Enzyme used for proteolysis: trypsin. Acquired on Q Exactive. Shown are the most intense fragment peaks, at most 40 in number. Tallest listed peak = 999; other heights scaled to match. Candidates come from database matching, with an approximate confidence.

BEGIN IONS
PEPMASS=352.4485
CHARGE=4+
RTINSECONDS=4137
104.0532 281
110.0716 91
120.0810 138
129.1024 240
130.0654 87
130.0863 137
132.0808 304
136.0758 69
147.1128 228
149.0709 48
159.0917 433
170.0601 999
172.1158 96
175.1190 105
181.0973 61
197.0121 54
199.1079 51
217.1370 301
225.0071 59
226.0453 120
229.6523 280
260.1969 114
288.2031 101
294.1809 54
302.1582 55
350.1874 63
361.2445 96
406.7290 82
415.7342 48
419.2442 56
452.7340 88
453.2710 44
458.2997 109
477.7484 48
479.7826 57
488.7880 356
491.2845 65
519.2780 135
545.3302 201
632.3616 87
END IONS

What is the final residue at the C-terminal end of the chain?
That is lysine (K).

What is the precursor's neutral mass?
By the relation M = (m/z − 1.00728) × 4, M is 1405.765 Da.

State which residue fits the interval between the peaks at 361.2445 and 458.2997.
gap=97.0552; residue=proline (P); residue mass=97.0528

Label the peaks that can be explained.
  147.1128 y_1+
  260.1969 y_2+
  361.2445 y_3+
  458.2997 y_4+
  229.6523 y_4++
  453.2710 y_8++
  488.7880 y_9++
  545.3302 y_10++
  129.1024 y_1-H2O+
  130.0863 y_1-NH3+
  479.7826 y_9-H2O++
  181.0973 int(PT-H2O)
  199.1079 int(PT)
  104.0532 Imm-M
  110.0716 Imm-H
  159.0917 Imm-W

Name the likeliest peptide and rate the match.
WMLAGRPHPTLK, 99%